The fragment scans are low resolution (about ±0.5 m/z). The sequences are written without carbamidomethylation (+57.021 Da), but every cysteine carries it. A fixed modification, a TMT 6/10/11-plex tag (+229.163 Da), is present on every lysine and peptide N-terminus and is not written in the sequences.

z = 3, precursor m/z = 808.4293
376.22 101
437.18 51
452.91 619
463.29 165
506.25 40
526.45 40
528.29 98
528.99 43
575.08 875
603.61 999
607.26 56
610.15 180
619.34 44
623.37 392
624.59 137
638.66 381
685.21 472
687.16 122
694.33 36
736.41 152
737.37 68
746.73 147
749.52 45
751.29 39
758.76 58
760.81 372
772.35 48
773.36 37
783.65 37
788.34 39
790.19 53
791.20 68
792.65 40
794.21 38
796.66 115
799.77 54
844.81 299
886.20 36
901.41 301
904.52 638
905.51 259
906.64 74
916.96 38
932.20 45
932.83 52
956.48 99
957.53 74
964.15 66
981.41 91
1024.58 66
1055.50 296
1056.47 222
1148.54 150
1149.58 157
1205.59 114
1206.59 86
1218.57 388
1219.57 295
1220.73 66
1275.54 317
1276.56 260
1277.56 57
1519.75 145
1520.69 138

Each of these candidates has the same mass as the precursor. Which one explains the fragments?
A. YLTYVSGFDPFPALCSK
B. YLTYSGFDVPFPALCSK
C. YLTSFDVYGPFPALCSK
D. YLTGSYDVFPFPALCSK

Answer C: YLTSFDVYGPFPALCSK. Count the b and y ions that match: 14 for A, 15 for B, 20 for C and 14 for D.

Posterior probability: 99%
Peak labels: 376.22: y_1, 463.29: y_2, 623.37: y_3, 736.41: y_4, 904.52: y_6, 452.91: y_6 2+, 526.45: y_7 2+, 1148.54: y_8, 575.08: y_8 2+, 1205.59: y_9, 603.61: y_9 2+, 685.21: y_10 2+, 506.25: b_2, 607.26: b_3, 694.33: b_4, 956.48: b_6, 1055.50: b_7, 528.29: b_7 2+, 1218.57: b_8, 610.15: b_8 2+, 1275.54: b_9, 638.66: b_9 2+, 687.16: b_10 2+, 1519.75: b_11, 760.81: b_11 2+, 844.81: b_13 2+, 901.41: b_14 2+, 981.41: b_15 2+, 1024.58: b_16 2+, 751.29: b_11-H2O 2+, 737.37: y_4 isotope, 905.51: y_6 isotope, 957.53: b_6 isotope, 1056.47: b_7 isotope, 1206.59: y_9 isotope, 1219.57: b_8 isotope, 1276.56: b_9 isotope, 1520.69: b_11 isotope